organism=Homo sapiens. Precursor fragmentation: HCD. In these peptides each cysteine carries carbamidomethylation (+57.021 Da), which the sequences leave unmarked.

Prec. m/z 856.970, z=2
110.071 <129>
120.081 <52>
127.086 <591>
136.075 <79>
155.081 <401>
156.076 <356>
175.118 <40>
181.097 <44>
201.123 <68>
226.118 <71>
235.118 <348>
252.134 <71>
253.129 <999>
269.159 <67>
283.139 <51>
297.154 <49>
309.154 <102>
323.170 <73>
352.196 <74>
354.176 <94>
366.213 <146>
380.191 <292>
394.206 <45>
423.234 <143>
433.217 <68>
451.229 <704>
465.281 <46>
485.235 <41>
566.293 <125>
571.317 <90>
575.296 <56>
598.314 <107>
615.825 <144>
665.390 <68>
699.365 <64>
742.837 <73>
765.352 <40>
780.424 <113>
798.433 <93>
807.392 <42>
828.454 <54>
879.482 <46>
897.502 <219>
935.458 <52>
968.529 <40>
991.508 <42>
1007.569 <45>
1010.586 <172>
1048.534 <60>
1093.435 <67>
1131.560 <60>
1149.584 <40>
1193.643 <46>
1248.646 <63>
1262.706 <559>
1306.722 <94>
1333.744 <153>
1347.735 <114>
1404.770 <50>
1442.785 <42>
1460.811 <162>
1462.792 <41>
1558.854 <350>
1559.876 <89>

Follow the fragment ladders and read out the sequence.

With a charge of 2+, the precursor at m/z 856.970 amounts to 1711.925 Da as a neutral molecule.

Reading from the C-terminal end, the y series starts at water plus a proton (19.018):
y1 156.076: +137.058 = H
y2 253.129: +97.053 = P
y3 366.213: +113.084 = L/I
y4 465.281: +99.068 = V
y6 665.390: +200.109 = maybe L/I + S, or T + V; order not shown
y 1262.706: +597.316 = a gap (residues unknown)
y 1333.744: +71.038 = A
y 1404.770: +71.026 = A
y 1558.854: +154.084 = maybe G + P; order not shown
Delta mass, final y ion to intact peptide (MH+): 154.08 = maybe G + P; order not shown

b ladder (N-terminus first), start = proton (1.007):
b2 155.081: +154.074 = maybe G + P; order not shown
b3 252.134: +97.053 = P
b4 309.154: +57.020 = G
b5 380.191: +71.037 = A
b6 451.229: +71.038 = A
b 807.392: +356.163 = a gap (residues unknown)
b 935.458: +128.066 = Q
b 1048.534: +113.076 = L/I
b 1149.584: +101.050 = T
b 1248.646: +99.062 = V
b 1460.811: +212.165 = maybe L/I + V; order not shown
Subtracting water and the last b ion from MH+: 234.11 = maybe A + Y, or F + S, or H + P; order not shown

What the steps support is <gap 154.074>PGAA<gap 356.163>QLTVVLPH; they leave the rest open. Read L as L or I.

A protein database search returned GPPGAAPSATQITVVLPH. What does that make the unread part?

- GP: calculated 154.074, observed 154.074
- PSAT: calculated 356.170, observed 356.163
Peptide mass: 1711.926 Da (calculated).

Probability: 99%
Annotation: 253.129 y2; 451.229 b6; 127.086 a2; 1262.706 y12; 155.081 b2; 156.076 y1; 1558.854 y16; 235.118 y2-18; 380.191 b5; 1460.811 b16; 1333.744 y13; 366.213 y3; 423.234 a6; 110.071 immonium H; 1347.735 b15; 598.314 internal PSATQI; 309.154 b4; 352.196 a5; 323.170 internal PPGA; 226.118 internal PGA; 252.134 b3; 201.123 internal TV; 433.217 b6-18; 665.390 y6; 1248.646 b14; 1048.534 b12; 828.454 y17^2+; 935.458 b11; 1404.770 y14; 297.154 internal PGAA; 465.281 y4; 394.206 internal PPGAA; 1442.785 b16-18; 807.392 b10; 485.235 internal PSATQ; 1149.584 b13